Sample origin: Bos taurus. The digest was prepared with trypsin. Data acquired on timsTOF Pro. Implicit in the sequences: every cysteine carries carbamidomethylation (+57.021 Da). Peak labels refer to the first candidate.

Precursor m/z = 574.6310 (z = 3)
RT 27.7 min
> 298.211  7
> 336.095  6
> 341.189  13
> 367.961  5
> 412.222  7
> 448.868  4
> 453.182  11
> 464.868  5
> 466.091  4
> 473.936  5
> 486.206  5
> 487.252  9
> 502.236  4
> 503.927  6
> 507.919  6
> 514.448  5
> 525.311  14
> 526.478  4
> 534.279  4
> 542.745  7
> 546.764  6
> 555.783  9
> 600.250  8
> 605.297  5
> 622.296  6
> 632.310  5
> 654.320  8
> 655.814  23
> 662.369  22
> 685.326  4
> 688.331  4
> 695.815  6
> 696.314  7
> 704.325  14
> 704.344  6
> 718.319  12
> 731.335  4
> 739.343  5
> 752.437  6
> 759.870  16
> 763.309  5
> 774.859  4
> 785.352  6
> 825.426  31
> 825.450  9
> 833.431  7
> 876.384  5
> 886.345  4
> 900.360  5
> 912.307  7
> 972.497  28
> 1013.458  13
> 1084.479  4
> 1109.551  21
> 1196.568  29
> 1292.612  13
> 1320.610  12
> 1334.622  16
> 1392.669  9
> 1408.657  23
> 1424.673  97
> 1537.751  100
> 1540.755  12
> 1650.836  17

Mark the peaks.
- y13, 1537.751
- y12, 1424.673
- y7, 825.426
- y10, 1196.568
- y8, 972.497
- y11++, 655.814
- y6, 662.369
- y9, 1109.551
- y14, 1650.836
- b13++, 759.870
- y5, 525.311
- y12-NH3++, 704.325
- y3, 341.189
- y11-H2O, 1292.612
- int NNSH, 453.182
- b3, 298.211
- y4, 412.222
- y9-NH3++, 546.764
- int NSHF, 486.206

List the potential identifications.
ALLNNSHFYHLAHGK
Confidence in the match: 99%
Other possibilities: nothing close

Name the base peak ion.
What appears at m/z 1537.751 is y13, namely the last 13 residues (LNNSHFYHLAHGK), charge 1+.